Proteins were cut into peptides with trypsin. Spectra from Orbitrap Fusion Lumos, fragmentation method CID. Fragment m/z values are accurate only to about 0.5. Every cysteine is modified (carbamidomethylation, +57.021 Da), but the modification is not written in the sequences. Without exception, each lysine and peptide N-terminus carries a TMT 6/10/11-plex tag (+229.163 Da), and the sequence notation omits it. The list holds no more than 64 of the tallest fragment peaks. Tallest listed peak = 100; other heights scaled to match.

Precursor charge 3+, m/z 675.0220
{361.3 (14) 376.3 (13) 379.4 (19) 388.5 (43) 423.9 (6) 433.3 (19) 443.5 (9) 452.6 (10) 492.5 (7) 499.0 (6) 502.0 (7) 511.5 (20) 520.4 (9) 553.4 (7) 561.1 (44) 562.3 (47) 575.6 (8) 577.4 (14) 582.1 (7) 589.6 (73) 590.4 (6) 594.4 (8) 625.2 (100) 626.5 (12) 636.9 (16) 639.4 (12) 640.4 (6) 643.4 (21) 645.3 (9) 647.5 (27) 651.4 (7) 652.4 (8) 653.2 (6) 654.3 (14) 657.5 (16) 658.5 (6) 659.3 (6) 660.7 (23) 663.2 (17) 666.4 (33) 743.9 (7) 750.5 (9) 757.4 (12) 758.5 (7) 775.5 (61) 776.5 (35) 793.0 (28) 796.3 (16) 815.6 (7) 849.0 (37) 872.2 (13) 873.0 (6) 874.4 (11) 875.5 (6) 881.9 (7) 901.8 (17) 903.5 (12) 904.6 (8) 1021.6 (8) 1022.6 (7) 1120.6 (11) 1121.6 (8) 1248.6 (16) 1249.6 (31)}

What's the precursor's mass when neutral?
The neutral mass is 2022.044 Da, from (m/z − 1.00728) × 3.

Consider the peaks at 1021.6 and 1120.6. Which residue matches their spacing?
The spacing comes out at 99.0. That corresponds to valine (V), residue mass 99.1.

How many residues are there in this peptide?
A total of 16 residues.

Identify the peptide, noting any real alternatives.
  NSDDNVFVGAPTGSGK 99%

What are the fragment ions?
y1 (376.3), y6^2 or b5^2 (388.5), y7^2 (423.9), y2 (433.3), y8^2 (452.6), y9^2 (502.0), y3 (520.4), b8^2 (561.1), y4 (577.4), b9^2 (589.6), y11^2 or b10^2 (625.2), b4-H2O (643.4), y6-H2O or b5-H2O (757.4), y6 (775.5), y6 M+1 (776.5), b15-H2O^2 (815.6), b6 (874.4), b6 M+1 (875.5), y8 (903.5), y8 M+1 (904.6), b7 (1021.6), b8 (1120.6), b8 M+1 (1121.6), b10 (1248.6)

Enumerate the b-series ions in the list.
b6, b7, b8, b9 and b10.

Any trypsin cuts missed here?
None present.

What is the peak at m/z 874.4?
That peak, m/z 874.4, is b6: the first 6 residues (NSDDNV), charge 1+.